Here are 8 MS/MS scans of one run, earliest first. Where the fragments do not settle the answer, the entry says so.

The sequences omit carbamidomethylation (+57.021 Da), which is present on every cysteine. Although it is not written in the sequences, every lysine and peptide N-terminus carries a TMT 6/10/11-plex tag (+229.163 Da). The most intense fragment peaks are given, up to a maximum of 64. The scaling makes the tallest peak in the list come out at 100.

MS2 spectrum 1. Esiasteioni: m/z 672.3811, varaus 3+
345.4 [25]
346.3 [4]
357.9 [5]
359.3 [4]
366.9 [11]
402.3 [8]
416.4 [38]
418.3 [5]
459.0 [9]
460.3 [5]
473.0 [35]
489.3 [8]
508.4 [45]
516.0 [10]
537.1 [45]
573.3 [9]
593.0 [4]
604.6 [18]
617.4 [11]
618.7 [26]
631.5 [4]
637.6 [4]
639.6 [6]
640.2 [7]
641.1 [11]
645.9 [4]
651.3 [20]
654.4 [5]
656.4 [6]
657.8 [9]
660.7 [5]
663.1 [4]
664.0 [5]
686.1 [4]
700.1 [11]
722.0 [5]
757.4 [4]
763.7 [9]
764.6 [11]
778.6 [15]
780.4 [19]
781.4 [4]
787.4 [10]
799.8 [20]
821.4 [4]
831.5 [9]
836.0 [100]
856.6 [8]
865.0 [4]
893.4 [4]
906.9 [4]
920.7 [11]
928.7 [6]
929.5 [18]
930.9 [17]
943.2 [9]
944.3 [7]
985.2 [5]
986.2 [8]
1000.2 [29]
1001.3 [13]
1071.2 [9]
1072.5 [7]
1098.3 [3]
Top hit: GSAGAPSVENVKN(+0.98)GIR
P(correct): 99%
Chemical formula: C80[13C]8H149N23[15N]2O28 | Precursor error: +0.1 ppm | Explained intensity: 24% | Cleavages seen: 7 of 15 | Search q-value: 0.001 | Protein: Protein phosphatase 1A (PPM1A, P35813) | Measured neutral mass: 2014.121 Da | Order not fixed by the main ion series: G1-S2, A3-A5, P6-V8, V11-K12, G14-R16
Fragment matches: 345.4: y(3) | 459.0: y(6)^2 | 460.3: y(4) | 516.0: y(7)^2 | 573.3: b(5) | 722.0: y(11)^2 | 778.6: b(12)^2 | 821.4: y(14)^2 | 836.0: b(13)^2 | 856.6: b(8)

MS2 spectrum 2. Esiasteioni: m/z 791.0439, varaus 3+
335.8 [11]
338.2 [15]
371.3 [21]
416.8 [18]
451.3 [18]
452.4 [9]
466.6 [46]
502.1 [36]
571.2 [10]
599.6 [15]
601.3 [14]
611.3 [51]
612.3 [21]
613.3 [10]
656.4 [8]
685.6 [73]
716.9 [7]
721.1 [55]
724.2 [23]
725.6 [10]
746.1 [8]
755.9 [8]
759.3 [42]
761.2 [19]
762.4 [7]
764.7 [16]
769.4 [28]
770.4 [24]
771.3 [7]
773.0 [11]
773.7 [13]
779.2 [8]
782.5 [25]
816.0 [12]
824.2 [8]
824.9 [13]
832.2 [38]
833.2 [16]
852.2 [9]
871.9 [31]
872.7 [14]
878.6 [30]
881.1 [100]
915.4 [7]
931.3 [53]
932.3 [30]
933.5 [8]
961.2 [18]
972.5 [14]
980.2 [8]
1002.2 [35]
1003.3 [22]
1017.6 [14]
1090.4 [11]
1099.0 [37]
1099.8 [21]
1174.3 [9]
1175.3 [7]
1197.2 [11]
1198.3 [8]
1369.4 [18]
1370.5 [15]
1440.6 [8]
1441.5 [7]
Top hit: GTNVCAVAN(+0.98)GGCQQLCLYR
P(correct): 75%
Lower-ranked matches: GTNVCAVANGGCQ(+0.98)QLCLYR, 10%
Protein: Prolow-density lipoprotein receptor-related protein 1 (LRP1, Q07954) | Measured neutral mass: 2370.110 Da
Fragment matches, taking the likeliest candidate: 502.1: b(3) | 599.6: y(9)^2 | 601.3: b(4) | 611.3: y(4) | 612.3: y(4)+i | 685.6: y(11)^2 | 721.1: y(12)^2 | 724.2: y(5) | 761.2: b(5) | 762.4: b(5)+i | 824.2: b(14)^2 | 832.2: b(6) | 833.2: b(6)+i | 852.2: y(6) | 871.9: b(15)-18^2 | 881.1: b(15)^2 | 931.3: b(7) | 932.3: b(7)+i | 961.2: b(16)^2 | 980.2: y(7) | 1002.2: b(8) | 1003.3: b(8)+i | 1017.6: b(17)^2 | 1099.0: b(18)^2 | 1174.3: b(10) | 1175.3: b(10)+i | 1197.2: y(9) | 1198.3: y(9)+i | 1369.4: y(11) | 1370.5: y(11)+i | 1440.6: y(12) | 1441.5: y(12)+i

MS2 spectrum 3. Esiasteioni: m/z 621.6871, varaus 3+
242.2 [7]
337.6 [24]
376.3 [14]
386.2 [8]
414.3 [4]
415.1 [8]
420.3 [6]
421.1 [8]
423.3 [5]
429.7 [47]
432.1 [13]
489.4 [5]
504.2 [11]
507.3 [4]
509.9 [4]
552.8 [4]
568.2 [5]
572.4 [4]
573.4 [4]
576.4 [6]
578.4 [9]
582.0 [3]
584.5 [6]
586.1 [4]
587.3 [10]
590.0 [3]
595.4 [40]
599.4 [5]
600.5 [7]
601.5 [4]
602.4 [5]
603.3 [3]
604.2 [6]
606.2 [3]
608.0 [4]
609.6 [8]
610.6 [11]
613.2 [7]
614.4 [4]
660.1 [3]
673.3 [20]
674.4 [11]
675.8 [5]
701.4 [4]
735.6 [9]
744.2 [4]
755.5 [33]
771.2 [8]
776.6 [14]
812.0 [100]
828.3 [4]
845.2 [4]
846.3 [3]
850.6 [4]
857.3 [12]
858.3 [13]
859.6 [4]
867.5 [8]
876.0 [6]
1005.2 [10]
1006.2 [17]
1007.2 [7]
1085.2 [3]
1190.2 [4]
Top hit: IGTVTSGCPSPSLK selected as M+1
P(correct): 99%
Chemical formula: C75[13C]8H142N18[15N]2O25S | Explained intensity: 31% | Cleavages seen: 7 of 13 | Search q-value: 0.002 | Protein: Aminomethyltransferase, mitochondrial (AMT, P48728) | Measured neutral mass: 1862.039 Da (M+1 peak) | Order not fixed by the main ion series: I1-T5, S6-G7, P9-S10
Fragment matches: 337.6: y(4)^2 | 376.3: y(1) | 423.3: b(7)^2 | 429.7: y(6)^2 or b(11)^3 | 489.4: y(2) | 576.4: y(3) | 595.4: b(10)^2 | 673.3: y(4) | 674.4: y(4)+i | 701.4: b(5) | 845.2: b(7) | 857.3: y(6) | 1005.2: b(8)

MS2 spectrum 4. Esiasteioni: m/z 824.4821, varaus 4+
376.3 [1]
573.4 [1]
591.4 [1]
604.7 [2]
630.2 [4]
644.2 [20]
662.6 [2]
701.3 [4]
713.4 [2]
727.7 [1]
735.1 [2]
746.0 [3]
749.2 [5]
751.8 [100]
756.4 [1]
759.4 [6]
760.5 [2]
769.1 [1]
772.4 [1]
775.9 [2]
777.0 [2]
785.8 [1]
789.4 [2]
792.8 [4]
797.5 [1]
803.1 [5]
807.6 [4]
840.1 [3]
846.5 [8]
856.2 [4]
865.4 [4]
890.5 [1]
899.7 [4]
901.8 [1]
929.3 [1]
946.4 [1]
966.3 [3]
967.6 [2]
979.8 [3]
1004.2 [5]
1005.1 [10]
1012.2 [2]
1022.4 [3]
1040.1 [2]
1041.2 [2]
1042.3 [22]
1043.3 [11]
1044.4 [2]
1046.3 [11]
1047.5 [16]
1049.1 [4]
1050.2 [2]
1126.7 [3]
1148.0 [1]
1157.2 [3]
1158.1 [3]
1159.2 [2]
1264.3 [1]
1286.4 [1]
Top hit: QSQQPMKPISPVKDPVSPASQK selected as M+1
P(correct): 99%
Chemical formula: C135[13C]16H253N33[15N]4O41S | Explained intensity: 58% | Cleavages seen: 7 of 21 | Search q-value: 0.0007 | Protein: TP53-binding protein 1 (TP53BP1, Q12888) | Measured neutral mass: 3293.899 Da (M+1 peak) | Order not fixed by the main ion series: Q1-Q4, P5-I9, V12-D14, P15-V16, P18-K22
Fragment matches: 644.2: b(7)^2 or y(4)-18 | 701.3: b(4) | 751.8: b(14)^3 | 759.4: y(5) | 760.5: y(5)+i | 807.6: y(11)^2 | 846.5: y(6) | 856.2: y(12)^2 | 899.7: y(13)^2 | 1042.3: y(8) | 1043.3: y(8)+i | 1126.7: b(14)^2

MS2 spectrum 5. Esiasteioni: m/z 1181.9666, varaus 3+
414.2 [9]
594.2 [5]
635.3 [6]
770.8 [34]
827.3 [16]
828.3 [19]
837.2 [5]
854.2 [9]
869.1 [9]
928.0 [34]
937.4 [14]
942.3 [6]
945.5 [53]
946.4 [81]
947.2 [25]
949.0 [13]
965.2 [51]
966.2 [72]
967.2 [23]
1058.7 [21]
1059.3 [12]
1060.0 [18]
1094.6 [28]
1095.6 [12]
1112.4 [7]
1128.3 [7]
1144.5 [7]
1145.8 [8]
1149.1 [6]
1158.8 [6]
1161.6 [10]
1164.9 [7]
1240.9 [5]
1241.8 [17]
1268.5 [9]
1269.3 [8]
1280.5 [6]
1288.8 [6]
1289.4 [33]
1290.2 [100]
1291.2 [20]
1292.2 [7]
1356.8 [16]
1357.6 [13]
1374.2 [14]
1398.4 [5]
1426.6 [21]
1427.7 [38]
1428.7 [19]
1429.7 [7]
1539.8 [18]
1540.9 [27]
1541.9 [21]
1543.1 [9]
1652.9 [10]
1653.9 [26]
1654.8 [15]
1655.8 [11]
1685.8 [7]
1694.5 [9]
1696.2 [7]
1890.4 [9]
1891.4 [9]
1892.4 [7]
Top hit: YGGSVGSQPPPVAPEPGPVPSSPSQEPPTKR selected as M+2
P(correct): 75%
Lower-ranked matches: YGGSVGSQPPPVAPEPGPVPSSPSQ(+0.98)EPPTKR selected as M+1, 15%
Protein: UBX domain-containing protein 1 (UBXN1, Q04323) | Measured neutral mass: 3542.878 Da (M+2 peak)
Fragment matches, taking the likeliest candidate: 414.2: y(5)^2 | 594.2: b(4) | 770.8: y(12)^2 | 827.3: y(5) | 837.2: b(7) | 937.4: a(8) or y(16)-17^2 | 945.5: y(16)^2 | 965.2: b(8) | 1058.7: y(18)^2 | 1094.6: y(19)^2 or b(21)^2 | 1128.3: b(22)-18^2 | 1240.9: y(22)^2 | 1268.5: y(9) | 1269.3: y(9)+i | 1289.4: y(23)^2 | 1426.6: b(13) | 1539.8: y(12) | 1652.9: b(15)

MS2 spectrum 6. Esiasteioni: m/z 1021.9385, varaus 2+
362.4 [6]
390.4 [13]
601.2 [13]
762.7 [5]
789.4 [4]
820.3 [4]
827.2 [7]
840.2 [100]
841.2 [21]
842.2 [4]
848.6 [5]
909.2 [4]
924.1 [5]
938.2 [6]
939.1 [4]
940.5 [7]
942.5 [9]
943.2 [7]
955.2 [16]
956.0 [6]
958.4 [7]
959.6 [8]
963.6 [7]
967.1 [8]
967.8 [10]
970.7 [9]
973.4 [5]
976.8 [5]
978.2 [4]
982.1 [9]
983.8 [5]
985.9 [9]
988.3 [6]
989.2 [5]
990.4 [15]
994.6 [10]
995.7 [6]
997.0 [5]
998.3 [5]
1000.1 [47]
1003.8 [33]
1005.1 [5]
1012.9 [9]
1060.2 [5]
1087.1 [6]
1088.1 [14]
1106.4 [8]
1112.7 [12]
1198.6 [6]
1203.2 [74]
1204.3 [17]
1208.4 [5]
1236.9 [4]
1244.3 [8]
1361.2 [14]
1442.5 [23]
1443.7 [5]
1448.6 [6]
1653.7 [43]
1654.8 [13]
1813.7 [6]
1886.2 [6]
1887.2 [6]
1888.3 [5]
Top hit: CPNPTCEN(+0.98)MNFSWR
P(correct): 90%
Lower-ranked matches: CPNPTCENMN(+0.98)FSWR, 5%
Chemical formula: C83[13C]4H128N23[15N]O27S3 | Precursor error: -1.1 ppm | Explained intensity: 52% | Cleavages seen: 7 of 13 | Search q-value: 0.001 | Protein: RNA-binding protein FUS (FUS, P35637) | Measured neutral mass: 2041.862 Da | Order not fixed by the main ion series: P2-N3, P4-T5, M9-N10, F11-R14
Fragment matches, taking the likeliest candidate: 390.4: b(1) | 601.2: b(3) | 827.2: y(13)^2 | 840.2: y(6) | 841.2: y(6)+i | 938.2: y(7)-17 | 939.1: y(7)-17+i | 942.5: b(6)-17 | 955.2: y(7) | 956.0: y(7)+i | 959.6: b(6) | 1012.9: precursor-18^2 | 1203.2: b(8) | 1204.3: b(8)+i | 1244.3: y(9) | 1442.5: y(11) | 1443.7: y(11)+i | 1448.6: b(10) | 1653.7: y(13) | 1654.8: y(13)+i

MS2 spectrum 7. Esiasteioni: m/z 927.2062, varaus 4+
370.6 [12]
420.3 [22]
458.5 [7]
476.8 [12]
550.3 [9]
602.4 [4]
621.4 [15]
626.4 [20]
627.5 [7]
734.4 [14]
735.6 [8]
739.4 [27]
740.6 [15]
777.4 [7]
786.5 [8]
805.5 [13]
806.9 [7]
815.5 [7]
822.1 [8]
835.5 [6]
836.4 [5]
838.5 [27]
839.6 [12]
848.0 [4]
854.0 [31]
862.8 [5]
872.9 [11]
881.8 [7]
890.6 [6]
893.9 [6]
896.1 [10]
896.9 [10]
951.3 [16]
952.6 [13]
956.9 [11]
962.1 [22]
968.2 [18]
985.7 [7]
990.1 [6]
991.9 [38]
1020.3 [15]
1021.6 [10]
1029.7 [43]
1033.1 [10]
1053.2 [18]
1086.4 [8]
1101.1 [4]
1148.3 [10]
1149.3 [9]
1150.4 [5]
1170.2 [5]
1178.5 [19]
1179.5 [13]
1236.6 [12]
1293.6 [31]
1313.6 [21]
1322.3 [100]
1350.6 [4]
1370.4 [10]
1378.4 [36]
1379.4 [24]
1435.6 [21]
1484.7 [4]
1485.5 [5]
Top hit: NNPAIVIIGNN(+0.98)GQIHYDHQNDGASQALASCQR
P(correct): 30%
Lower-ranked matches: N(+0.98)NPAIVIIGNNGQIHYDHQNDGASQALASCQR, 30%; NN(+0.98)PAIVIIGNNGQIHYDHQNDGASQALASCQR, 15%; NNPAIVIIGN(+0.98)NGQIHYDHQNDGASQALASCQR, 15%
Protein: Protein ERGIC-53 (LMAN1, P49257) | Measured neutral mass: 3704.796 Da
Fragment matches, taking the likeliest candidate: 550.3: y(4) | 621.4: y(5) | 626.4: b(4) | 627.5: b(4)+i | 734.4: y(6) | 739.4: b(5) | 805.5: y(7) | 822.1: y(15)^2 | 838.5: b(6) | 839.6: b(6)+i | 956.9: y(26)^3 | 968.2: b(25)^3 | 990.1: y(27)^3 | 991.9: b(26)^3 | 1020.3: y(9) or y(18)-18^2 | 1029.7: y(18)^2 | 1053.2: b(28)^3 | 1086.4: y(19)^2 | 1101.1: b(18)^2 | 1178.5: y(21)^2 | 1350.6: b(11) | 1378.4: y(25)^2 | 1484.7: y(27)^2

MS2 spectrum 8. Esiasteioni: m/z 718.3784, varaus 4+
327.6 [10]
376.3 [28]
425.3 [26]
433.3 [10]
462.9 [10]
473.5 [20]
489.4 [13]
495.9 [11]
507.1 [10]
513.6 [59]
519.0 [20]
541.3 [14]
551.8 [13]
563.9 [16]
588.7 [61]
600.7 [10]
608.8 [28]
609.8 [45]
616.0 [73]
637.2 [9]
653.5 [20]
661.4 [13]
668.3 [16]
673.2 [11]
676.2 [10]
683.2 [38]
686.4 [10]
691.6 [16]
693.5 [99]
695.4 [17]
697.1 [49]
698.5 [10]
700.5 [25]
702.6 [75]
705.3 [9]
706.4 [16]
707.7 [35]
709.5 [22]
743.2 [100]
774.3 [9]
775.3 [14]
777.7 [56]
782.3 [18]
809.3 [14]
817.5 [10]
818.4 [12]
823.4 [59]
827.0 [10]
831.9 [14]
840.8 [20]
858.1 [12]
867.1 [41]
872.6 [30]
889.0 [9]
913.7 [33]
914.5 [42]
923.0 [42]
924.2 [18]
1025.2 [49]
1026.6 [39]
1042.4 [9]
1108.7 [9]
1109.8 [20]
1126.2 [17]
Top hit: KSPSPGYPLVCVTPCDPHFPR selected as M+1
P(correct): 75%
Measured neutral mass: 2869.484 Da (M+1 peak)
Fragment matches: 507.1: b(6)^2 | 563.9: y(9)^2 | 588.7: b(7)^2 | 637.2: b(8)^2 | 653.5: y(5) | 693.5: y(11)^2 or b(9)^2 | 700.5: y(18)^3 | 743.2: b(10)^2 or y(12)^2 | 823.4: b(11)^2 | 867.1: b(19)^3 | 872.6: b(12)^2 | 923.0: b(13)^2 | 1025.2: y(8)

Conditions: The sample material stems from Homo sapiens. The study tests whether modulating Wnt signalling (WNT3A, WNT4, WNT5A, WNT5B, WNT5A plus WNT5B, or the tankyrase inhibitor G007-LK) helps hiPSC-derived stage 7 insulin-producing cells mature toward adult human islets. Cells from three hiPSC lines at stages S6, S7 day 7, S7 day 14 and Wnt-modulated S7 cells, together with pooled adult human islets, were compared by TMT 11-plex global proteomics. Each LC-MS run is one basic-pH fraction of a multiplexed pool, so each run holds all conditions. The sample: run type: fraction series; material: hiPSC-derived pancreatic endocrine cells and adult pancreatic islets (mixed in TMT pool); extract: basic pH reversed-phase peptide fraction. Enzyme: trypsin. Fragmentation: CID; instrument: Orbitrap Fusion. MS2 resolution: low (0.5 m/z tolerance).